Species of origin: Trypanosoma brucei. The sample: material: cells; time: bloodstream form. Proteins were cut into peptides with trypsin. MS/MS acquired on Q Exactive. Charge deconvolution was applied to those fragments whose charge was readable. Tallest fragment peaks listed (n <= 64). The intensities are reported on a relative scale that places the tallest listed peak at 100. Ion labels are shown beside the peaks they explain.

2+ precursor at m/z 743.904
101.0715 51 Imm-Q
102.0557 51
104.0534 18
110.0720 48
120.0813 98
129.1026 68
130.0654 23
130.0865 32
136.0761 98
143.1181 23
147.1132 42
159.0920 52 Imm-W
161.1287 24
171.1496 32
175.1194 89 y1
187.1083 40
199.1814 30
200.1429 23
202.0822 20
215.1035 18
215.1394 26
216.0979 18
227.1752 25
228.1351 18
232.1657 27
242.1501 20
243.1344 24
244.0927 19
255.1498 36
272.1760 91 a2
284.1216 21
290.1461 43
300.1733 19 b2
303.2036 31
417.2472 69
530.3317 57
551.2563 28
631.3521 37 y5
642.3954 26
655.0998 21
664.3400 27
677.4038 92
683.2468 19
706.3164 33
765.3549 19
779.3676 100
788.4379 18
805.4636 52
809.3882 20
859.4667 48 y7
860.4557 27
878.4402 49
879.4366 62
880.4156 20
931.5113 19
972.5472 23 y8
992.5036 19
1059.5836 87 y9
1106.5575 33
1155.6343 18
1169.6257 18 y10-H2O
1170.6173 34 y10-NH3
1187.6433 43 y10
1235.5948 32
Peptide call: WLQSLDLTQQVR - high
Modified residues: none; Molecular formula: C66H107N19O20; Share of listed intensity explained: 24%; Cleavages seen: 6 of 11; Observed mass: 1485.793 Da